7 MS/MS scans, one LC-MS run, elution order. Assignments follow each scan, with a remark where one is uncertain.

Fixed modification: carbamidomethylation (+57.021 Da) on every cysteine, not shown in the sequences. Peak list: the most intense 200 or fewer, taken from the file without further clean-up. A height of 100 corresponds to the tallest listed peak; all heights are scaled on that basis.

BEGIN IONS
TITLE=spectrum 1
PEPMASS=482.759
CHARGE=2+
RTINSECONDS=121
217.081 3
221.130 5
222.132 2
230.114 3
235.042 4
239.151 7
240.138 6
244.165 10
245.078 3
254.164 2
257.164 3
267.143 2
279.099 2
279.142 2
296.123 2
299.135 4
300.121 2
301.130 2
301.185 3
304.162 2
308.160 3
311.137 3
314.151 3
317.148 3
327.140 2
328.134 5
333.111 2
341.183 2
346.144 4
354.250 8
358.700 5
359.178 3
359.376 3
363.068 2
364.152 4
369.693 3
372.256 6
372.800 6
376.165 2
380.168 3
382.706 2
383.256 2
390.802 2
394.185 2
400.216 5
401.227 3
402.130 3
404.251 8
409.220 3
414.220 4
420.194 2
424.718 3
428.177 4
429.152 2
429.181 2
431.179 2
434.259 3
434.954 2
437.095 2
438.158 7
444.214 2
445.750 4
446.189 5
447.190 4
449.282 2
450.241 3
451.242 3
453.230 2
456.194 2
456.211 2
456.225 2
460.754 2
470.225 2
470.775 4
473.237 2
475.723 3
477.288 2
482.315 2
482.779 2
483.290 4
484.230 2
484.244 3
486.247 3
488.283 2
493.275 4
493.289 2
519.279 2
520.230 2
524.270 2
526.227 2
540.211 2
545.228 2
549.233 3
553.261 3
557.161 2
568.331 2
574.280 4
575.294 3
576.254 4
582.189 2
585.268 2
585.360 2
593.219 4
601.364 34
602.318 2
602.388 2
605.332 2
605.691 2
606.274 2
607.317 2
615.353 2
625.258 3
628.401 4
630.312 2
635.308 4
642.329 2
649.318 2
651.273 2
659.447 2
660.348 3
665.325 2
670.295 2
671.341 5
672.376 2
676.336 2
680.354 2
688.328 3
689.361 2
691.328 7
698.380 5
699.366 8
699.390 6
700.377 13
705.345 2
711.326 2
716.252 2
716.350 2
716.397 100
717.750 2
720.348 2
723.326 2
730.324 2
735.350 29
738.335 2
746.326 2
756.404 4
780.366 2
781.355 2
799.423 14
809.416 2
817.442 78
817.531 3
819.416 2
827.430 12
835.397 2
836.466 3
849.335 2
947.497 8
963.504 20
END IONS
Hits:
  FTDTQKPK: 60%
Peak identities: 217.081 is int. TD | 221.130 is a2 | 230.114 is int. TQ | 244.165 is y2 | 301.185 is y5^2 | 346.144 is b3-H2O | 354.250 is y3-H2O | 358.700 is y6^2 | 364.152 is b3 | 372.256 is y3 | 400.216 is y7-H2O^2 | 409.220 is y7^2 | 446.189 is int. TDTQ | 473.237 is int. DTQK | 601.364 is y5 | 698.380 is y6-H2O | 699.366 is y6-NH3 | 716.397 is y6 | 799.423 is y7-H2O | 817.442 is y7

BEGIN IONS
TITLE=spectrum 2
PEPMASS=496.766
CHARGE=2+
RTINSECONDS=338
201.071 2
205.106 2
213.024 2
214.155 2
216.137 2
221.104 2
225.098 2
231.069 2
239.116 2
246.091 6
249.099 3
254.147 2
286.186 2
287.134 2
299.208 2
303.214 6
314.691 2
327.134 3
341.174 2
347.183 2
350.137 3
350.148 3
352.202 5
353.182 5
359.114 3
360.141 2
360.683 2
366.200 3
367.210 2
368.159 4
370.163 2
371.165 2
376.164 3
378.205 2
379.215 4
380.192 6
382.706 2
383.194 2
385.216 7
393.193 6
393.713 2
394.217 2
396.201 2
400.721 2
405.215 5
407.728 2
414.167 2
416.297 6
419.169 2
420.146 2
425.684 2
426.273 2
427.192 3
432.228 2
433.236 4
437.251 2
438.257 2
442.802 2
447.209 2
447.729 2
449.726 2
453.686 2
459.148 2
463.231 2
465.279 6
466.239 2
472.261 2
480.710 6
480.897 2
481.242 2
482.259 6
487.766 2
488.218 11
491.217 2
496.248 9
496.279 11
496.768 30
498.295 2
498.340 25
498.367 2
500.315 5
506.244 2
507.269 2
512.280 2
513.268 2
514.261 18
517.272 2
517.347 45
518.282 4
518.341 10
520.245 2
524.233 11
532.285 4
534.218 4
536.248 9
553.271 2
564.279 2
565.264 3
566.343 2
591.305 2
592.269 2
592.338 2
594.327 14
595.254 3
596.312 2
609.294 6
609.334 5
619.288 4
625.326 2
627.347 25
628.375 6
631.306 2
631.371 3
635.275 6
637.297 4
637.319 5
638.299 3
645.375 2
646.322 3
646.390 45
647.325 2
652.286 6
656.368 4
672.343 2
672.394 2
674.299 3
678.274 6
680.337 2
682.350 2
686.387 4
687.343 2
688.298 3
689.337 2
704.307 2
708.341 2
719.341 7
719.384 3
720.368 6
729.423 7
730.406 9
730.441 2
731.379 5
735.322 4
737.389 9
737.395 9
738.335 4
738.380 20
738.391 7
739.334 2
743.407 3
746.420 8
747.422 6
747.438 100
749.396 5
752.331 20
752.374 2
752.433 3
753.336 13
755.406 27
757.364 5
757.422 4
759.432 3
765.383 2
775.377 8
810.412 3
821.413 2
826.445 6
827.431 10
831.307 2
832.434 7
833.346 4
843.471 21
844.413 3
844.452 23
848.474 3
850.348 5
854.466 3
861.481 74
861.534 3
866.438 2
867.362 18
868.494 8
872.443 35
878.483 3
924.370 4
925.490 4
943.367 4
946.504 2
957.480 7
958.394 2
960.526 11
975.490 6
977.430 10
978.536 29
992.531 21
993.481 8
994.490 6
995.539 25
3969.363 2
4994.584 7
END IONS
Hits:
  MNTETLKR: 99%
Peak identities: 246.091 is b2 | 286.186 is y2-NH3 | 303.214 is y2 | 314.691 is y5-H2O^2 | 416.297 is y3 | 500.315 is y4-NH3 | 517.347 is y4 | 628.375 is y5-H2O | 646.390 is y5 | 729.423 is y6-H2O | 730.406 is y6-NH3 | 747.438 is y6 | 843.471 is y7-H2O | 844.452 is y7-NH3 | 861.481 is y7

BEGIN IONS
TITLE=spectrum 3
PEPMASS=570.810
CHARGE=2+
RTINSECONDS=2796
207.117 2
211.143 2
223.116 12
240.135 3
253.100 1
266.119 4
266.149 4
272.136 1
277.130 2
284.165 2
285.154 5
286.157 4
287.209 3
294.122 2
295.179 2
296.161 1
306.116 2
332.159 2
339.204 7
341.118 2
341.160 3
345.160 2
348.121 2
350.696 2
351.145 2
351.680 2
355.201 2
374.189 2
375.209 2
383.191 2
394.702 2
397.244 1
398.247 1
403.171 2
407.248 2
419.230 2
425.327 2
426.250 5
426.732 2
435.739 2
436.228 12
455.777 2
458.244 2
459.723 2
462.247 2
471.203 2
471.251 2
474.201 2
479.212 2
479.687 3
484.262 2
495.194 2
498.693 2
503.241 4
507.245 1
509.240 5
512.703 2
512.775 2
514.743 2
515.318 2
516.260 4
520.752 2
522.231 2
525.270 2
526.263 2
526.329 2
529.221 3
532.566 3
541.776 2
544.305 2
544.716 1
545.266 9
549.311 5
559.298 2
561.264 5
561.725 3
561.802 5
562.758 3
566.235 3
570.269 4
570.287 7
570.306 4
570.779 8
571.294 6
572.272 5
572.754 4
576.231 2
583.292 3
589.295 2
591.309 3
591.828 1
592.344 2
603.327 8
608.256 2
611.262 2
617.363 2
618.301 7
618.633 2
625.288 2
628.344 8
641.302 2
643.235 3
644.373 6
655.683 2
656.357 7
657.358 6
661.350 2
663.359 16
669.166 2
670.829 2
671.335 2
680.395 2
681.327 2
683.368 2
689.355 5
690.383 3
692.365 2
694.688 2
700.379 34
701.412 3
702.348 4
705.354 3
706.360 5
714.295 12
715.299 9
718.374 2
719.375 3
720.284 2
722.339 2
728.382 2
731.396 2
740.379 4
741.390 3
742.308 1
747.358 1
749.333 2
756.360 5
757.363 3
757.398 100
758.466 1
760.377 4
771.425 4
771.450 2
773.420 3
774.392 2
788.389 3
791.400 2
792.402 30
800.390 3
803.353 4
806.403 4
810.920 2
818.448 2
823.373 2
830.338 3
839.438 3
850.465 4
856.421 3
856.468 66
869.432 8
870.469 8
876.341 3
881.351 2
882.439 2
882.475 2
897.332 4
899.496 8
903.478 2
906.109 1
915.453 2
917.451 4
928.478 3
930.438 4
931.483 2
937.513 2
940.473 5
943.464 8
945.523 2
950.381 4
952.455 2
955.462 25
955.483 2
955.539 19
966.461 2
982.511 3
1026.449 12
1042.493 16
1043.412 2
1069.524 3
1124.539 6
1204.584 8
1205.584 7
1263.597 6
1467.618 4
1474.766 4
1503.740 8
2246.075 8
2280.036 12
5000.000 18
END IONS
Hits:
  ANVVGPWIER: 90%
Peak identities: 285.154 is b3 | 341.160 is int. GPW | 350.696 is y5^2 | 526.263 is int. PWIE | 561.802 is precursor-H2O^2 | 603.327 is y4 | 700.379 is y5 | 706.360 is b7-H2O | 740.379 is y6-NH3 | 757.398 is y6 | 839.438 is y7-NH3 | 856.468 is y7 | 955.539 is y8

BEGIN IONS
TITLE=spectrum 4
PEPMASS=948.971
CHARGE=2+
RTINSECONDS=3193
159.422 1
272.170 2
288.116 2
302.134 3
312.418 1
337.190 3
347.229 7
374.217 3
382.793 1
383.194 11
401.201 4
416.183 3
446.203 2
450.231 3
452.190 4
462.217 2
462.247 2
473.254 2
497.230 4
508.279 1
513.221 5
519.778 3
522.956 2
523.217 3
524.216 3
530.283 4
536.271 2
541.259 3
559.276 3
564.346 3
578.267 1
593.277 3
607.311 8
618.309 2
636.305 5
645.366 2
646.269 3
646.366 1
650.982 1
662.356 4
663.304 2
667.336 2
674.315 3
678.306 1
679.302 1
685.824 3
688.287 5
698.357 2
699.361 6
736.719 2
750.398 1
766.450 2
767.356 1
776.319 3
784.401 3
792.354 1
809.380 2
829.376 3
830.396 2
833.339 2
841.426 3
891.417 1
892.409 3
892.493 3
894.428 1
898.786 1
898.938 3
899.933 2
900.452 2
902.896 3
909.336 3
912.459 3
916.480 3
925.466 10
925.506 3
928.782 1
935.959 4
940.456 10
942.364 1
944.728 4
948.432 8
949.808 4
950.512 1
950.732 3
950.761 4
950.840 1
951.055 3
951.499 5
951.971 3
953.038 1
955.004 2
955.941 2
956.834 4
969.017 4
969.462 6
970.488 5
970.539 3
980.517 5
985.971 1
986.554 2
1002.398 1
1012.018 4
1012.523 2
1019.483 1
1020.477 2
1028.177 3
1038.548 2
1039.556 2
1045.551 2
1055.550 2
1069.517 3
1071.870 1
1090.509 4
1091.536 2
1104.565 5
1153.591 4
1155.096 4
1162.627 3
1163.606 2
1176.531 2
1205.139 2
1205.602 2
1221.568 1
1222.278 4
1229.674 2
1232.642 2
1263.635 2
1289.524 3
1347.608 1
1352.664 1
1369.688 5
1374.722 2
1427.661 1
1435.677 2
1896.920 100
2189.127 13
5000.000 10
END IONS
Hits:
  TDALYAGHVGYIICDTK: 80%
Peak identities: 288.116 is b3 | 383.194 is b4-H2O | 401.201 is b4 | 523.217 is y4 | 636.305 is y5 | 667.336 is y12^2 | 674.315 is b7-H2O | 829.376 is b8 | 894.428 is y7-H2O | 912.459 is y7 | 940.456 is precursor-NH3^2 | 969.462 is y8 | 1205.602 is y10 | 1374.722 is b13 | 1896.920 is precursor

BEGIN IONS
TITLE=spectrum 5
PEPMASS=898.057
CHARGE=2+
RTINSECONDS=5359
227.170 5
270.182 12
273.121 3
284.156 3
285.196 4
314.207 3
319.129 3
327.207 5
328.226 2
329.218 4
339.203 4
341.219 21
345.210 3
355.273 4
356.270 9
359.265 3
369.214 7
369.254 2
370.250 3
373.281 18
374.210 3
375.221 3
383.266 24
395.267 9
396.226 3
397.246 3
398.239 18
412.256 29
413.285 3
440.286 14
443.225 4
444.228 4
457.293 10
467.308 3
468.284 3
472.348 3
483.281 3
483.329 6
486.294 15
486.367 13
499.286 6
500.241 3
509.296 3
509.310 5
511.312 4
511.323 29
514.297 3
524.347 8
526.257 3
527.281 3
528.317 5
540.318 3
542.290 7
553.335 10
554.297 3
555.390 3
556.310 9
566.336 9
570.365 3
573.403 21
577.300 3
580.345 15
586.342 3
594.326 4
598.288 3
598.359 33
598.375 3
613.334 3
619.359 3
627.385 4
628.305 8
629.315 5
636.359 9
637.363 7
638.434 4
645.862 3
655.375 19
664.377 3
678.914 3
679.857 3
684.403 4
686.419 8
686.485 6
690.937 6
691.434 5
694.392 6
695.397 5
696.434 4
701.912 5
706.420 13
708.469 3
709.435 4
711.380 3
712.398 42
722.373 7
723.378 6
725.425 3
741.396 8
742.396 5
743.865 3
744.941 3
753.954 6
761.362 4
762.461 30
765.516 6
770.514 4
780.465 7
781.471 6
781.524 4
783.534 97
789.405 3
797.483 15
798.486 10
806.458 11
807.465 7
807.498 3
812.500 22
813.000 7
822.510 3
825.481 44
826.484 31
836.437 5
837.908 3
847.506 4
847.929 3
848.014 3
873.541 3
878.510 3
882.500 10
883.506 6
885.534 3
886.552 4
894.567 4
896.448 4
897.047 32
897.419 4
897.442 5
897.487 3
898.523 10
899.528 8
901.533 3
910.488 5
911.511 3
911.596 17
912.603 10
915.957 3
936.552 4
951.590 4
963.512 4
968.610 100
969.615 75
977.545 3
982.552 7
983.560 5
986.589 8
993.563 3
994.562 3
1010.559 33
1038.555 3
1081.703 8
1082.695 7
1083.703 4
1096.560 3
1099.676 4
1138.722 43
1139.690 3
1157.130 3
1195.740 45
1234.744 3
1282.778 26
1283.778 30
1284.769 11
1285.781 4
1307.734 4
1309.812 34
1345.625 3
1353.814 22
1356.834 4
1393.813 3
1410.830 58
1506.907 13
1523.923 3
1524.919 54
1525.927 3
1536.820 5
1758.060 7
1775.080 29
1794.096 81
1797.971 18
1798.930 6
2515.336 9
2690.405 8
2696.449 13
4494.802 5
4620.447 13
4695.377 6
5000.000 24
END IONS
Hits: not identified

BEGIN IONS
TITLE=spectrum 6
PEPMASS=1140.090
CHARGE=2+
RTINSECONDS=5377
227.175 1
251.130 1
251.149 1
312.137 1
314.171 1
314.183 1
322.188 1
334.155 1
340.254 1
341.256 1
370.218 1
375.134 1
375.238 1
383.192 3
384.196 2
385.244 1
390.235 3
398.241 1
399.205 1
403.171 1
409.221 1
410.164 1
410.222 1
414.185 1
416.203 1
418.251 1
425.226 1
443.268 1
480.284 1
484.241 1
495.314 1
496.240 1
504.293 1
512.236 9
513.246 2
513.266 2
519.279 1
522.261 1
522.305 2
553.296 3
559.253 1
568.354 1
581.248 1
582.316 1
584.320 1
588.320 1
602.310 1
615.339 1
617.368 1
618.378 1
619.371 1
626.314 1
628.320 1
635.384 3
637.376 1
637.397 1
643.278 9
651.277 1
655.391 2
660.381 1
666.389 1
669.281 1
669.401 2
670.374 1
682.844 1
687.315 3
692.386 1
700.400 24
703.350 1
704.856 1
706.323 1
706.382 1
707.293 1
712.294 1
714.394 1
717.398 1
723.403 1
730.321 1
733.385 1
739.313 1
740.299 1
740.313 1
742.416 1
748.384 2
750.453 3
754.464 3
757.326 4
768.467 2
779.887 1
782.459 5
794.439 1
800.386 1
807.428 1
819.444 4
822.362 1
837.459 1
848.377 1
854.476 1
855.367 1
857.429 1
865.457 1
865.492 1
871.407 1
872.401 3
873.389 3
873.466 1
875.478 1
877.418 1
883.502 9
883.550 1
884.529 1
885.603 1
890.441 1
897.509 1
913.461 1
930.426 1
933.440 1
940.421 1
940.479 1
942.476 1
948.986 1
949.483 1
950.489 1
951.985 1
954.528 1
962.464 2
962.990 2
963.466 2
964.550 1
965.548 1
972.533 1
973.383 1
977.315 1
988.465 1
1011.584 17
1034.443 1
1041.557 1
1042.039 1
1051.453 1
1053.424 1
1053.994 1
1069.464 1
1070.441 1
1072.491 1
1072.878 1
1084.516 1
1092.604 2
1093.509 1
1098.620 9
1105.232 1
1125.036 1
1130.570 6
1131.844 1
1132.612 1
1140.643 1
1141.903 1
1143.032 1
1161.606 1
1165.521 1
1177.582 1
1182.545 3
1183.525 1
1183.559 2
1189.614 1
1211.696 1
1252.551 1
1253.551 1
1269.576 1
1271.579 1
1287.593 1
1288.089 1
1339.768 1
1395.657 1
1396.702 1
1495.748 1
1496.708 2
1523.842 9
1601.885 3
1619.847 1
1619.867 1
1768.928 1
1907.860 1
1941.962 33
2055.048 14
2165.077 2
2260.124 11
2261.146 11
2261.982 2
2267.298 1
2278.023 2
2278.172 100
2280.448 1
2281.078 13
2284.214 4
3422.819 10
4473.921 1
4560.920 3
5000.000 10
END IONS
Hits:
  (-17.03)-QTIANMNPSQLSPLTPEVISR: 90%
Peak identities: 375.238 is y3 | 700.400 is y6 | 739.313 is b7-NH3 | 740.313 is b7-NH3 isotope | 819.444 is y15^2 | 897.509 is y8-NH3 | 940.421 is b9 | 1011.584 is y9 | 1051.453 is b10-NH3 | 1098.620 is y10 | 1211.696 is y11 | 1339.768 is y12 | 1523.842 is y14 | 1619.867 is y15-H2O | 1768.928 is y16

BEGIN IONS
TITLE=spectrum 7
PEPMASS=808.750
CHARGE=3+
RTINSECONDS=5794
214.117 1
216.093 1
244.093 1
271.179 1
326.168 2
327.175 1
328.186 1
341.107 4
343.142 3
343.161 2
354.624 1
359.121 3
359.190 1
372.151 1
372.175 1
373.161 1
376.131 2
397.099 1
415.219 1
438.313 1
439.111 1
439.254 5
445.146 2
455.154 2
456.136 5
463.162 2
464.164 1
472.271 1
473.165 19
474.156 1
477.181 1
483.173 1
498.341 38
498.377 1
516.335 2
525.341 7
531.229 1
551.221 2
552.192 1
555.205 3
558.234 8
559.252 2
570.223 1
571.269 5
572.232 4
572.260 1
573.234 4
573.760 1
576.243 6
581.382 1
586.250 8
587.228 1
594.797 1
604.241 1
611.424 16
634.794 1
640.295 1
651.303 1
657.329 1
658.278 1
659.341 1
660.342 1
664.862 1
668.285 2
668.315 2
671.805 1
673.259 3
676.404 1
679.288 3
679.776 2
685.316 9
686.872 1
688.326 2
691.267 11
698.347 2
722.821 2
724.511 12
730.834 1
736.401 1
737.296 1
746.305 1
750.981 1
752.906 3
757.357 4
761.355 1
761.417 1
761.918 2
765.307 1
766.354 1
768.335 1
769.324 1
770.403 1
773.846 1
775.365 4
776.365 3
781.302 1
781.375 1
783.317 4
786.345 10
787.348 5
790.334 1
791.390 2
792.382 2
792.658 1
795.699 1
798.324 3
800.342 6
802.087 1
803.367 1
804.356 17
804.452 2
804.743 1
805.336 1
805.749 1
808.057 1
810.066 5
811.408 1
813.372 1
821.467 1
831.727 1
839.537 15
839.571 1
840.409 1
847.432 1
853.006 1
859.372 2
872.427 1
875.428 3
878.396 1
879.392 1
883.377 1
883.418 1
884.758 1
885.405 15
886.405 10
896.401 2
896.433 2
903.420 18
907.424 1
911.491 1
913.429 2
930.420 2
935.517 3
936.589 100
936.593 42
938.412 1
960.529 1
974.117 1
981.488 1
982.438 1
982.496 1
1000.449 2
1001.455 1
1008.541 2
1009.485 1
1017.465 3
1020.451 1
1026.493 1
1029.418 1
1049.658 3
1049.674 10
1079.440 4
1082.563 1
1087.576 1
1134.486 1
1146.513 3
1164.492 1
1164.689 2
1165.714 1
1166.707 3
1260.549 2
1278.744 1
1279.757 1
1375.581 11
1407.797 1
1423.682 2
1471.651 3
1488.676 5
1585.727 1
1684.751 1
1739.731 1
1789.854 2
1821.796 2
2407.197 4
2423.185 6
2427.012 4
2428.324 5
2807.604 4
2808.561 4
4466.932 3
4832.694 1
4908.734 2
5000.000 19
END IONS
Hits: no peptide assigned

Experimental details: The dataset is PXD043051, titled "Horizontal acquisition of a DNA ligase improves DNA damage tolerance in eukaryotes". Source organism: Adineta vaga. Sample details: material: whole animal soluble protein extract. Digestion: trypsin. Acquisition instrument: timsTOF Pro.